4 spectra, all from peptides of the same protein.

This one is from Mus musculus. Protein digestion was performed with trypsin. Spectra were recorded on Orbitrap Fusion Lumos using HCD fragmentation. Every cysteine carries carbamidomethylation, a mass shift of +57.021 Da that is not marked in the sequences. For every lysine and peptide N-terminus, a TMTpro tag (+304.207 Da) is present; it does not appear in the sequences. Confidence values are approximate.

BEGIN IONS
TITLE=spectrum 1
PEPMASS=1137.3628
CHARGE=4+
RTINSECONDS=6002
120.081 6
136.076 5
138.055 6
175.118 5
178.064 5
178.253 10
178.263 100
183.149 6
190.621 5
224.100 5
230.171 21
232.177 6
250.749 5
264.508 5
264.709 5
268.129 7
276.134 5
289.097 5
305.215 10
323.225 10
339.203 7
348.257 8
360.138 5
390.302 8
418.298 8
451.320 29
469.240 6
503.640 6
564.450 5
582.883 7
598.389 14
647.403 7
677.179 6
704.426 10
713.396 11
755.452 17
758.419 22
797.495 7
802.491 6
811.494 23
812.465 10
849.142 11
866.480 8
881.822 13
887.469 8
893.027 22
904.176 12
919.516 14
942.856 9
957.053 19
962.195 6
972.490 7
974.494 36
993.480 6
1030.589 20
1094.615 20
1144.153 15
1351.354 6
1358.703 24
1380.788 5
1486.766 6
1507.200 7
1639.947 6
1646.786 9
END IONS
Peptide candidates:
1) ISNLKENTLYQFQVSAM[Oxidation]NIAGLGAPSTVSECFK: high
Identified fragments: 120.081 -> imm(F), 136.076 -> imm(Y), 276.134 -> internal QF, 305.215 -> whole tag, 339.203 -> internal LGAP, 390.302 -> a1, 418.298 -> b1, 451.320 -> y1, 582.883 -> b5++, 598.389 -> y2, 647.403 -> b6++, 704.426 -> b7++, 758.419 -> y3, 802.491 -> b9-H2O++, 811.494 -> b9++, 887.469 -> y4, 893.027 -> b10++, 957.053 -> b11++, 974.494 -> y5, 1030.589 -> b12++, 1094.615 -> b13++, 1144.153 -> b14++, 1358.703 -> y9, 1486.766 -> y11

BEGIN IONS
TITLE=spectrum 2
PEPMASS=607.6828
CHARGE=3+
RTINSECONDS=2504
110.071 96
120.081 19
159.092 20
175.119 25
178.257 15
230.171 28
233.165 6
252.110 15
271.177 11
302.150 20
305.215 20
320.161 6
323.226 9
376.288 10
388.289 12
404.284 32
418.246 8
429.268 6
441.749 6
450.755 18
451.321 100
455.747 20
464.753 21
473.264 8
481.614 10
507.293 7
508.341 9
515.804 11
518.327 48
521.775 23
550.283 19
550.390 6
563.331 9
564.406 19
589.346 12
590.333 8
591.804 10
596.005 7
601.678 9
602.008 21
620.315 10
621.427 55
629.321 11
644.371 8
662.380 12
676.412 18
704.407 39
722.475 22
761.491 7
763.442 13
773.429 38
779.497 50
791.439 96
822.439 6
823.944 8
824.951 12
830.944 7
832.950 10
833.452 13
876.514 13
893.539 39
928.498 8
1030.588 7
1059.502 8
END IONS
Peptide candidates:
1) VNWSHNGTGIK: high
Identified fragments: 110.071 -> imm(H), 159.092 -> imm(W), 252.110 -> internal HN, 305.215 -> whole tag, 376.288 -> a1, 404.284 -> b1, 451.321 -> y1, 455.747 -> b5-H2O++, 464.753 -> b5++, 507.293 -> y7-NH3++, 515.804 -> y7++, 518.327 -> b2, 521.775 -> b6++, 550.283 -> b7++, 564.406 -> y2, 591.804 -> b8-H2O++, 601.678 -> precursor-H2O+++, 602.008 -> precursor-NH3+++, 620.315 -> b9-H2O++, 621.427 -> y3, 629.321 -> b9++, 676.412 -> a3, 704.407 -> b3, 722.475 -> y4, 761.491 -> y5-H2O, 763.442 -> a4, 773.429 -> b4-H2O, 779.497 -> y5, 791.439 -> b4, 876.514 -> y6-NH3, 893.539 -> y6, 928.498 -> b5

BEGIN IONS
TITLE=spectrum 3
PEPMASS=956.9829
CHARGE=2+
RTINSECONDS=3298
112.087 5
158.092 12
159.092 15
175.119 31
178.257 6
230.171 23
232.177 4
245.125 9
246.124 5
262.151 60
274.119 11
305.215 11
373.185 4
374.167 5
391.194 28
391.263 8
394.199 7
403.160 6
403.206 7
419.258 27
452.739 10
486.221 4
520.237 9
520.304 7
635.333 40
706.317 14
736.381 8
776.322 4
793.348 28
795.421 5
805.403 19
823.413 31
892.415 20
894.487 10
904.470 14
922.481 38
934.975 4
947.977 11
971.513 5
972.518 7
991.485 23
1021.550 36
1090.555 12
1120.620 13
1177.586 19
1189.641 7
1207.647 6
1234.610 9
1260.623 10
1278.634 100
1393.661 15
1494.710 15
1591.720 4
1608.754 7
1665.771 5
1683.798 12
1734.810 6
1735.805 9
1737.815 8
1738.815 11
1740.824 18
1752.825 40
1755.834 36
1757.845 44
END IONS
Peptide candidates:
1) NTDTSVVVSWEESR: high
Identified fragments: 112.087 -> imm(R-NH3), 158.092 -> y1-NH3, 159.092 -> imm(W), 175.119 -> y1, 245.125 -> y2-NH3, 246.124 -> internal SW-CO, 262.151 -> y2, 274.119 -> internal SW, 305.215 -> whole tag, 373.185 -> y3-H2O, 374.167 -> y3-NH3, 391.194 -> y3, 391.263 -> a1, 403.160 -> internal SWE, 419.258 -> b1, 520.237 -> y4, 520.304 -> b2, 635.333 -> b3, 706.317 -> y5, 736.381 -> b4, 776.322 -> y6-NH3, 793.348 -> y6, 795.421 -> a5, 805.403 -> b5-H2O, 823.413 -> b5, 892.415 -> y7, 894.487 -> a6, 904.470 -> b6-H2O, 922.481 -> b6, 947.977 -> precursor-H2O++, 991.485 -> y8, 1021.550 -> b7, 1090.555 -> y9, 1120.620 -> b8, 1177.586 -> y10, 1189.641 -> b9-H2O, 1207.647 -> b9, 1260.623 -> y11-H2O, 1278.634 -> y11, 1393.661 -> y12, 1494.710 -> y13

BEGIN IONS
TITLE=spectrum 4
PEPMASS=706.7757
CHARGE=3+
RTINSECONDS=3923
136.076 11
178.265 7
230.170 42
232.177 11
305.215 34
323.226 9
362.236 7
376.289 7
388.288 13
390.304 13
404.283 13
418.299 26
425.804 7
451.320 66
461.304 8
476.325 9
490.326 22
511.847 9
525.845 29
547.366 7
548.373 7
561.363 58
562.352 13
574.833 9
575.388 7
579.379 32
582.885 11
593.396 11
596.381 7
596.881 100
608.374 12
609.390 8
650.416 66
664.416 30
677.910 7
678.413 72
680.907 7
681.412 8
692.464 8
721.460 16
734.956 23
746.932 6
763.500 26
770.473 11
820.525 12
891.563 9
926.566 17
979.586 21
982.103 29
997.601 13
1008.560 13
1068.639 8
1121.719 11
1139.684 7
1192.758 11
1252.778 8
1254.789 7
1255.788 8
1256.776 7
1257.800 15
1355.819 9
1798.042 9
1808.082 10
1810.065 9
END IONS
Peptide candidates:
1) IKEAAAYIAQK: high
Identified fragments: 136.076 -> imm(Y), 305.215 -> whole tag, 390.304 -> a1, 418.299 -> b1, 425.804 -> b2++, 451.320 -> y1, 490.326 -> b3++, 525.845 -> b4++, 561.363 -> b5++, 562.352 -> y2-NH3, 579.379 -> y2, 596.881 -> b6++, 650.416 -> y3, 678.413 -> b7++, 734.956 -> b8++, 763.500 -> y4, 770.473 -> b9++, 926.566 -> y5, 997.601 -> y6, 1068.639 -> y7, 1121.719 -> b5, 1139.684 -> y8, 1192.758 -> b6, 1355.819 -> b7
Probable second peptide in the scan: GVFIVAAK [z=2] - 461.304 -> b2, 593.396 -> y3, 608.374 -> b3, 692.464 -> y4, 721.460 -> b4, 820.525 -> b5, 891.563 -> b6

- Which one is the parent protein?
  Myomesin-1 (Myom1, Q62234).